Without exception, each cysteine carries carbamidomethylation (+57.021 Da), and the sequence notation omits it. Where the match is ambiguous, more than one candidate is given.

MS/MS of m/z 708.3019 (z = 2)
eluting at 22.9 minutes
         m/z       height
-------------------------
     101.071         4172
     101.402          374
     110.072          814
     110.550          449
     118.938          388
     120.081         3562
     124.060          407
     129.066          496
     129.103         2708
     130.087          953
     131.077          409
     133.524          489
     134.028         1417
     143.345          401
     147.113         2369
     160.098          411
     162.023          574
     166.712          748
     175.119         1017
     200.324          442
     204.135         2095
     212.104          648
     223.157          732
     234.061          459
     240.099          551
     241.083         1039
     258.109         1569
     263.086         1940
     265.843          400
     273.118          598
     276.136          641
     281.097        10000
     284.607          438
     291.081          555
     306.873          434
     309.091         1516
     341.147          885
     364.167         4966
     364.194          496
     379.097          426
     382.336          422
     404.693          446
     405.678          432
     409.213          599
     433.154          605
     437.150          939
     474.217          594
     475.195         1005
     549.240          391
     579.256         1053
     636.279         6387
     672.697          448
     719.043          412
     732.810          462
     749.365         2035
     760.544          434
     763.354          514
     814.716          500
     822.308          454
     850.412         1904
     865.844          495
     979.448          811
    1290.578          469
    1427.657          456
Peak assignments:
- y6, 636.28
- y3, 364.17
- immonium Q, 101.07
- immonium F, 120.08
- y1-H2O, 129.10
- y1, 147.11
- y2, 204.14
- y7, 749.37
- y8, 850.41
- y5, 579.26
- y4-NH3, 475.20
- y1-NH3, 130.09
- b3, 437.15
- y9, 979.45
- int GSQC, 433.15
- int GSQ, 273.12
- y4-H2O, 474.22
ID: CFQ[+0.9840]ETIGSQCGK, probability 99%
Matched intensity: 49% | Cleavages seen: 8 of 11 | Protein's organism: Homo sapiens | Residues the ladder does not order: C1-Q3, S8-Q9

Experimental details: The sample under study is from Homo sapiens. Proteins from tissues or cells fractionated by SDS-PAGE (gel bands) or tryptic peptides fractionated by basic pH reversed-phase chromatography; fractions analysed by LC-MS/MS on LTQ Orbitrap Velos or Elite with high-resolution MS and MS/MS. Sample conditions: clinical group: histologically normal; time: adult; material: platelets; extract: basic reversed-phase peptide fractionation; method: basic reversed-phase fractionation, LTQ Orbitrap Velos; fraction: 04. Proteolysis: trypsin. Which fragmentation method? HCD.